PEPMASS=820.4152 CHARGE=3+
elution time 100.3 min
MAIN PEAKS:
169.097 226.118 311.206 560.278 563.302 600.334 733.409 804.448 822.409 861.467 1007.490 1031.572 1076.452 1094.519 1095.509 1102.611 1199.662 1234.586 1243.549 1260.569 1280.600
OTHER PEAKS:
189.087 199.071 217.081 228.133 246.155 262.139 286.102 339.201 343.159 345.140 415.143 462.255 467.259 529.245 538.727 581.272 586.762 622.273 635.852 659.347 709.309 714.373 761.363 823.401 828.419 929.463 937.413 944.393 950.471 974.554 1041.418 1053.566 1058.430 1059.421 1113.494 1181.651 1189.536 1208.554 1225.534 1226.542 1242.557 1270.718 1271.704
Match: ESSENGKTENLAPAGLGAGLTSLDK (almost certain)
Mass error: +2.0 ppm; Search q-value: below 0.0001
Labelled peaks: 262.139: y2 | 462.255: y4 | 563.302: y5 | 733.409: y7 | 804.448: y8 | 861.467: y9 | 974.554: y10 | 1031.572: y11 | 1102.611: y12 | 1199.662: y13 | 600.334: y13++ | 635.852: y14++ | 217.081: b2 | 1076.452: b10 | 538.727: b10++ | 1189.536: b11 | 1260.569: b12 | 1181.651: y13-H2O | 199.071: b2-H2O | 286.102: b3-H2O | 415.143: b4-H2O | 944.393: b9-H2O | 1058.430: b10-H2O | 1059.421: b10-NH3 | 586.762: b11-NH3++ | 1242.557: b12-H2O | 1243.549: b12-NH3 | 622.273: b12-NH3++ | 189.087: a2 | 169.097: int. AP | 226.118: int. PAG | 228.133: int. NL | 339.201: int. PAGL | 345.140: int. TEN | 467.259: int. PAGLGA

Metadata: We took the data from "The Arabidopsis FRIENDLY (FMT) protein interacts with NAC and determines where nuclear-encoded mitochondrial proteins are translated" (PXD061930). The sample comes from Arabidopsis thaliana. The study asks which proteins are near the Arabidopsis FRIENDLY (FMT) protein during translation, using TurboID proximity labelling. Seedlings expressing Turbo-FMT or the Turbo-YFP control were labelled with biotin, with or without prior cycloheximide to block translation. Biotinylated proteins were purified and identified by LC-MS/MS. Recorded for this sample: material: seedlings; time: 8 days growth, 6 h biotin labelling; medium: liquid medium; extract: streptavidin-purified biotinylated proteins, on-bead trypsin digest. Protein digestion was performed with trypsin. Tandem mass spectra were obtained on Q Exactive Plus.